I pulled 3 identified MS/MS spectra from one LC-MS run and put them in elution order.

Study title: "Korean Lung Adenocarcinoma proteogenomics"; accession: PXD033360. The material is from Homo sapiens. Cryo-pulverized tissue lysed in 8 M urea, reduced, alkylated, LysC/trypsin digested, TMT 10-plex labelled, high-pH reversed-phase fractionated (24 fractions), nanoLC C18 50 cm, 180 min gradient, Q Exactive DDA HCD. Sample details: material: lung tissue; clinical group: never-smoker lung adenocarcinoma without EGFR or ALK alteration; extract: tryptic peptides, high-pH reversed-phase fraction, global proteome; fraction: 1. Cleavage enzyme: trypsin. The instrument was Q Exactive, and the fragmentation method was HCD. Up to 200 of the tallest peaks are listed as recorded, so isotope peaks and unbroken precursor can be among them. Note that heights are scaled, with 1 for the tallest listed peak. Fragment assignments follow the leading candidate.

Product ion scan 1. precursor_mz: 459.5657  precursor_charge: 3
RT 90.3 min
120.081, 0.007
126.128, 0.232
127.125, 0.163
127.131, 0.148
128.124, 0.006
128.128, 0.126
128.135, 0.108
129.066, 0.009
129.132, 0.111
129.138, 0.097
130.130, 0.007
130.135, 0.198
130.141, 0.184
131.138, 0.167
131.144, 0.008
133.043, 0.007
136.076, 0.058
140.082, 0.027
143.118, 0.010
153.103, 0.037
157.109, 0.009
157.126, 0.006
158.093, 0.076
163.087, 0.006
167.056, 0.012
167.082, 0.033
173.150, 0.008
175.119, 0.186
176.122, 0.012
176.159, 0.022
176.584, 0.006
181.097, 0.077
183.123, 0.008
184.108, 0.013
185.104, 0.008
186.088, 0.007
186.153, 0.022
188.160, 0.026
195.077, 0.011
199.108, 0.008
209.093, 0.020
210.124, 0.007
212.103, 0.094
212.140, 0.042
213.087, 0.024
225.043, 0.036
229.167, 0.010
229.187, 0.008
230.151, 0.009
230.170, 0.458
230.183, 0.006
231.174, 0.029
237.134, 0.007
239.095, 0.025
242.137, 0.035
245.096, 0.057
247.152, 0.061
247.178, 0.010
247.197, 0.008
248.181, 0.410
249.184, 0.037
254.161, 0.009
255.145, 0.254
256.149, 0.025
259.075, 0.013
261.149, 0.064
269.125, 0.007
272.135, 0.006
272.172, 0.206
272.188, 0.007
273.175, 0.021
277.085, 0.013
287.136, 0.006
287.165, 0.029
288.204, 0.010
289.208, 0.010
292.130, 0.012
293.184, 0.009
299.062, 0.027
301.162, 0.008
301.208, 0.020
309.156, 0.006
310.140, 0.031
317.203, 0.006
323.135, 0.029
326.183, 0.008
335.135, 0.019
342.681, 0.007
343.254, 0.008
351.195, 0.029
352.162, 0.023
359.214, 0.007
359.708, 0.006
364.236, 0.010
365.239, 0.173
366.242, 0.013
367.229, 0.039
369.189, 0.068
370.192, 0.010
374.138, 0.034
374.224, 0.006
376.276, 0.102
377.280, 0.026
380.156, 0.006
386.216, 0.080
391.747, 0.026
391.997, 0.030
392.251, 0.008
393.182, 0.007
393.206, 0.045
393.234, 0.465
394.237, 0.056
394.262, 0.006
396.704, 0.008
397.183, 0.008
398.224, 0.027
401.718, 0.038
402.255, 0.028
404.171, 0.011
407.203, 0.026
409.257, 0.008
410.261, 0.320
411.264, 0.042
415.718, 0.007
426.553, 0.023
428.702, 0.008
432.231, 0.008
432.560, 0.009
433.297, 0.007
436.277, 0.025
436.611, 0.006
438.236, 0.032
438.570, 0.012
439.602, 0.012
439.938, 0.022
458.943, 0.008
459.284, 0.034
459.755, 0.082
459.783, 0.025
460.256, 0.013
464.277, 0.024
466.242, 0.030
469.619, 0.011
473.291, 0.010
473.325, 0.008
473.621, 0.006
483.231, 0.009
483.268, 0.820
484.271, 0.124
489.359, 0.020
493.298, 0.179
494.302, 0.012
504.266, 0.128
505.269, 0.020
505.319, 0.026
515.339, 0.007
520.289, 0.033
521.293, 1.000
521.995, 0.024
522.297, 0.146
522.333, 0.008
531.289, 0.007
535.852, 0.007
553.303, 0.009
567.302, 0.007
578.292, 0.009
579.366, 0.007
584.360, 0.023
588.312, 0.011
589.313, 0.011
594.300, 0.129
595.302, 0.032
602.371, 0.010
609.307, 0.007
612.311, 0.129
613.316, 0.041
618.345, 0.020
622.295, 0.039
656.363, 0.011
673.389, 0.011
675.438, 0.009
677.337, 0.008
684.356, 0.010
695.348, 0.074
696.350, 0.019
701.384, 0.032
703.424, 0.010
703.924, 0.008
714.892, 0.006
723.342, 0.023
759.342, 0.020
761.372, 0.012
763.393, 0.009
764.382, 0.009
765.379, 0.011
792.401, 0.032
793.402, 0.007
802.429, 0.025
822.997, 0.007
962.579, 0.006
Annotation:
175.119 → y(1) +R
272.172 → y(2) +P
386.216 → y(3) +N
483.268 → y(4) +P
242.137 → y(4)^2
612.311 → y(5) +E
759.342 → y(6) +M(ox)
428.702 → y(7)^2 +P
393.234 → b(1) +(tmt)-Y
521.293 → b(2) +Q
618.345 → b(3) +P
765.379 → b(4) +M(ox)
157.109 → y(1)-H2O
158.093 → y(1)-NH3
254.161 → y(2)-H2O
255.145 → y(2)-NH3
369.189 → y(3)-NH3
466.242 → y(4)-NH3
594.300 → y(5)-H2O
695.348 → y(6)-CH4SO
792.401 → y(7)-CH4SO
396.704 → y(7)-CH4SO^2
504.266 → b(2)-NH3
701.384 → b(4)-CH4SO
365.239 → a(1)
493.298 → a(2)
438.236 → prec-CH4SO^3
184.108 → internal PN-CO
212.103 → internal PN
245.096 → internal PM(ox)
259.075 → internal M(ox)E-H2O
277.085 → internal M(ox)E
309.156 → internal PNP
374.138 → internal PM(ox)E
136.076 → immonium Y
230.170 → tag ion
126.128 → reporter
127.125 → reporter
127.131 → reporter
128.124 → reporter
128.128 → reporter
128.135 → reporter
129.132 → reporter
129.138 → reporter
130.130 → reporter
130.135 → reporter
130.141 → reporter
131.138 → reporter
131.144 → reporter
176.122 → y(1) M+1
231.174 → tag ion M+1
256.149 → y(2)-NH3 M+1
273.175 → y(2) M+1
366.242 → a(1) M+1
370.192 → y(3)-NH3 M+1
394.237 → b(1) M+1
438.570 → prec-CH4SO^3 M+1
484.271 → y(4) M+1
494.302 → a(2) M+1
505.269 → b(2)-NH3 M+1
522.297 → b(2) M+1
595.302 → y(5)-H2O M+1
613.316 → y(5) M+1
696.350 → y(6)-CH4SO M+1
793.402 → y(7)-CH4SO M+1
Call: (tmt)-YQPM(ox)EPNPR
Match confidence: secure

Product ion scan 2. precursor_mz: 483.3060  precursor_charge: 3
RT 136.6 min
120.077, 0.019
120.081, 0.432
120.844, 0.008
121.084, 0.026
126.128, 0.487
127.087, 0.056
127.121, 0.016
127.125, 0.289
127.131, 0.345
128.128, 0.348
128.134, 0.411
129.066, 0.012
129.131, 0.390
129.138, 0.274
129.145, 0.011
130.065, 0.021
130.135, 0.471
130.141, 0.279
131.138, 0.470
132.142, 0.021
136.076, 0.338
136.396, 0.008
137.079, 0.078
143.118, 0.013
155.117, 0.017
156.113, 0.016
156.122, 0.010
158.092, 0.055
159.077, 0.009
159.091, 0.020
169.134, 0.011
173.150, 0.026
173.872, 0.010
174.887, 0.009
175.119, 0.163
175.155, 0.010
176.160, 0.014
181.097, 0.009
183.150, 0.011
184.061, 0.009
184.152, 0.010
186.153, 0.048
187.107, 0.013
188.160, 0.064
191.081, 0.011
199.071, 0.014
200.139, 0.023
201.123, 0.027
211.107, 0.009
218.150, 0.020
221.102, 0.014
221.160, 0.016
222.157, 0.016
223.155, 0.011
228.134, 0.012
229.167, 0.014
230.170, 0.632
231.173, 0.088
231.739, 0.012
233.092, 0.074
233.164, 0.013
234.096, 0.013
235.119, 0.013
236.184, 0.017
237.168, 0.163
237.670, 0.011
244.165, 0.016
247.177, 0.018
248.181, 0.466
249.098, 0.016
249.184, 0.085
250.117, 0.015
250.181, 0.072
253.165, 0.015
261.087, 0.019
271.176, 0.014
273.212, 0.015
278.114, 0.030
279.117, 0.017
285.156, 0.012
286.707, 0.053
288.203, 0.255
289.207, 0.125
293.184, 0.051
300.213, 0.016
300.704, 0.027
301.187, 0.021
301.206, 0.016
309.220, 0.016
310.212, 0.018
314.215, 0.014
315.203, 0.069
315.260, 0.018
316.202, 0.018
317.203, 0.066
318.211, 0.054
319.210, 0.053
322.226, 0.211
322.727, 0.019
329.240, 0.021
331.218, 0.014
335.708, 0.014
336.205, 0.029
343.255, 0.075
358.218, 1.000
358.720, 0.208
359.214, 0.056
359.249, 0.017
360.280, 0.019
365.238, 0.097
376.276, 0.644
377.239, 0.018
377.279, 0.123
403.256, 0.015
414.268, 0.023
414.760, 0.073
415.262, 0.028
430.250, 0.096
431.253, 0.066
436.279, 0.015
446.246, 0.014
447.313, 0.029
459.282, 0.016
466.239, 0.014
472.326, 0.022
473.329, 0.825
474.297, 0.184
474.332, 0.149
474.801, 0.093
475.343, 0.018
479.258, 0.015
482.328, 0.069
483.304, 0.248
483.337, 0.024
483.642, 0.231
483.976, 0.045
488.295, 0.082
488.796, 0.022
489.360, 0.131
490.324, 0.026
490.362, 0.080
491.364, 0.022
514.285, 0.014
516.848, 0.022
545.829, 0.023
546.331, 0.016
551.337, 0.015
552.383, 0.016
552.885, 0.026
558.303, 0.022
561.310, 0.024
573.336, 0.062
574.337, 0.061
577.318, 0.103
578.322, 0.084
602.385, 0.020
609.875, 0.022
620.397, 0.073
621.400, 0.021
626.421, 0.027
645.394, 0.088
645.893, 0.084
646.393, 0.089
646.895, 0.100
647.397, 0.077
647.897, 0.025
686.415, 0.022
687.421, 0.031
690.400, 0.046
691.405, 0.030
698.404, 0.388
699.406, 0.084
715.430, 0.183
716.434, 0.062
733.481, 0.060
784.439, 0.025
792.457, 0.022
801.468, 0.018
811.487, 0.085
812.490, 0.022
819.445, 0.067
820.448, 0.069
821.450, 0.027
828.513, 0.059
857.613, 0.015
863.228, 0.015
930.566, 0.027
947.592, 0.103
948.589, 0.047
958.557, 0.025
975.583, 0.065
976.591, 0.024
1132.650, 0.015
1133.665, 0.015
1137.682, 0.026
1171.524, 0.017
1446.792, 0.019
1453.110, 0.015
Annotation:
376.276 → y(1) +K(tmt)
473.329 → y(2) +P
237.168 → y(2)^2
620.397 → y(3) +F
733.481 → y(4) +L
343.255 → b(1) +(tmt)-L
250.181 → b(2)^2 +R
300.704 → b(3)^2 +T
715.430 → b(4) +D
358.218 → b(4)^2
828.513 → b(5) +L
414.760 → b(5)^2
975.583 → b(6) +F
488.295 → b(6)^2
359.249 → y(1)-NH3
602.385 → y(3)-H2O
698.404 → b(4)-NH3
811.487 → b(5)-NH3
958.557 → b(6)-NH3
315.260 → a(1)
947.592 → a(6)
483.304 → prec^3
120.081 → immonium F
230.170 → tag ion
126.128 → reporter
127.121 → reporter
127.125 → reporter
127.131 → reporter
128.128 → reporter
128.134 → reporter
129.131 → reporter
129.138 → reporter
129.145 → reporter
130.135 → reporter
130.141 → reporter
131.138 → reporter
121.084 → immonium F M+1
132.142 → reporter M+1
231.173 → tag ion M+1
237.670 → y(2)^2 M+1
301.206 → b(3)^2 M+1
358.720 → b(4)^2 M+1
377.279 → y(1) M+1
415.262 → b(5)^2 M+1
474.332 → y(2) M+1
483.642 → prec^3 M+1
483.976 → prec^3 M+2
488.796 → b(6)^2 M+1
621.400 → y(3) M+1
699.406 → b(4)-NH3 M+1
716.434 → b(4) M+1
812.490 → b(5)-NH3 M+1
948.589 → a(6) M+1
976.591 → b(6) M+1
Call: (tmt)-LRTDLFPK(tmt)
Match confidence: secure

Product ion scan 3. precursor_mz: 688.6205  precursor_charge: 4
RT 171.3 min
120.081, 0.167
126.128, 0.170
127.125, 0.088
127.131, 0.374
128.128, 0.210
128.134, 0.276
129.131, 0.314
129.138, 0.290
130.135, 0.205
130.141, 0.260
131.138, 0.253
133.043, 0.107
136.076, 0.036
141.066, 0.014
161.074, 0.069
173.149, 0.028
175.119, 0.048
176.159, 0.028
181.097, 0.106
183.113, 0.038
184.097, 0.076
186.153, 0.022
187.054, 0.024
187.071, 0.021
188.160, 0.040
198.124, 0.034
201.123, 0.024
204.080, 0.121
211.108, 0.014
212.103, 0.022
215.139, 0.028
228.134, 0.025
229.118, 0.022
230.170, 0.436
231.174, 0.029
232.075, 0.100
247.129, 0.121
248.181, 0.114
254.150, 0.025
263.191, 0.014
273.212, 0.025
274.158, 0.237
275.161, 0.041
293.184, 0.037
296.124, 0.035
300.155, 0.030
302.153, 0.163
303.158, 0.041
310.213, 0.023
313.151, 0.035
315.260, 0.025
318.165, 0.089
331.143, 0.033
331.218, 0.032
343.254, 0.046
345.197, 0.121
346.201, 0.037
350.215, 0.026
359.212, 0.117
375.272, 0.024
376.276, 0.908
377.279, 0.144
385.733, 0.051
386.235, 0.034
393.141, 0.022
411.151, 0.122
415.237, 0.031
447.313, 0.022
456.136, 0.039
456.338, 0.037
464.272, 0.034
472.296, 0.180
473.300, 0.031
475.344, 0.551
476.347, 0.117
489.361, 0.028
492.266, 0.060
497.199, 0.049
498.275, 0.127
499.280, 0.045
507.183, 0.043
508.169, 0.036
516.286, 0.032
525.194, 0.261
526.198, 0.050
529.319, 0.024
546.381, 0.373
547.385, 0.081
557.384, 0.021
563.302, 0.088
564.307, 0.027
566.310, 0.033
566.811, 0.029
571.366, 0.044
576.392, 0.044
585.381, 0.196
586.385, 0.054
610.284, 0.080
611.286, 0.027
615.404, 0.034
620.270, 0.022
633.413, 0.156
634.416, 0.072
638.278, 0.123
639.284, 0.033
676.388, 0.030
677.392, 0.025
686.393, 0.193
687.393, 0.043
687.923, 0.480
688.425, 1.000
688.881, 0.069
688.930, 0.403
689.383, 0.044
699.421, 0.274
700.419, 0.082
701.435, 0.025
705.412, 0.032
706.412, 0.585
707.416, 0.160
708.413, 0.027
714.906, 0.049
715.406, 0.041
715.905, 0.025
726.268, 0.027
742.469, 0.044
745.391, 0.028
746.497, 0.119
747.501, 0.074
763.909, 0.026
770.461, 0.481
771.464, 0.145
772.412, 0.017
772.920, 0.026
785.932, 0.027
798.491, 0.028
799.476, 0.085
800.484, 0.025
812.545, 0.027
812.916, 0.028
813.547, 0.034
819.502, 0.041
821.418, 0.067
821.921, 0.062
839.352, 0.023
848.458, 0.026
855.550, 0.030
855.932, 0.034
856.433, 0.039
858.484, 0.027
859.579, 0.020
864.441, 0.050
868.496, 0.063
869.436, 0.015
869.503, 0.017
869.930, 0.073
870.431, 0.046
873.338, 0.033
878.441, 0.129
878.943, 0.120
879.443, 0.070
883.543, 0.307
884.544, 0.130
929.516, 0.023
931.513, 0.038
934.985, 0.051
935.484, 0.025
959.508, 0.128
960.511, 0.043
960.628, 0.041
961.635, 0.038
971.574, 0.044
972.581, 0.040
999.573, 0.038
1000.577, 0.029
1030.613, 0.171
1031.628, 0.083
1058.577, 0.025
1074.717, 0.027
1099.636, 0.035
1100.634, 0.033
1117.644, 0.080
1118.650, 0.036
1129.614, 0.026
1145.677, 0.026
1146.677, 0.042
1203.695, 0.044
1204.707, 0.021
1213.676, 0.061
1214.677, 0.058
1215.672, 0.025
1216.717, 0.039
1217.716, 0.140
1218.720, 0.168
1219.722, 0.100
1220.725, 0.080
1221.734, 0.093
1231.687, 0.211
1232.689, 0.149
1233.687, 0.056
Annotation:
376.276 → y(1) +K(tmt)
475.344 → y(2) +V
546.381 → y(3) +A
706.412 → y(4) +C(cam)
819.502 → y(5) +I
359.212 → b(1) +(tmt)-E
472.296 → b(2) +L
585.381 → b(3) +L
699.421 → b(4) +N
770.461 → b(5) +A
883.543 → b(6) +L
1030.613 → b(7) +F
1117.644 → b(8) +S
1231.687 → b(9) +N
345.197 → y(4)-NH3^2
1099.636 → b(8)-H2O
1213.676 → b(9)-H2O
331.218 → a(1)
557.384 → a(3)
742.469 → a(5)
855.550 → a(6)
1203.695 → a(9)
204.080 → internal C(cam)A-CO
212.103 → internal NP
228.134 → internal LN
232.075 → internal C(cam)A
331.143 → internal C(cam)AV
120.081 → immonium F
133.043 → immonium C(cam)
230.170 → tag ion
126.128 → reporter
127.125 → reporter
127.131 → reporter
128.128 → reporter
128.134 → reporter
129.131 → reporter
129.138 → reporter
130.135 → reporter
130.141 → reporter
131.138 → reporter
231.174 → tag ion M+1
377.279 → y(1) M+1
473.300 → b(2) M+1
476.347 → y(2) M+1
547.385 → y(3) M+1
586.385 → b(3) M+1
700.419 → b(4) M+1
707.416 → y(4) M+1
708.413 → y(4) M+2
771.464 → b(5) M+1
884.544 → b(6) M+1
1100.634 → b(8)-H2O M+1
1118.650 → b(8) M+1
1204.707 → a(9) M+1
1214.677 → b(9)-H2O M+1
1215.672 → b(9)-H2O M+2
1232.689 → b(9) M+1
1233.687 → b(9) M+2
Call: (tmt)-ELLNALFSNPM(ox)DDNLIC(cam)AVK(tmt)
Match confidence: probable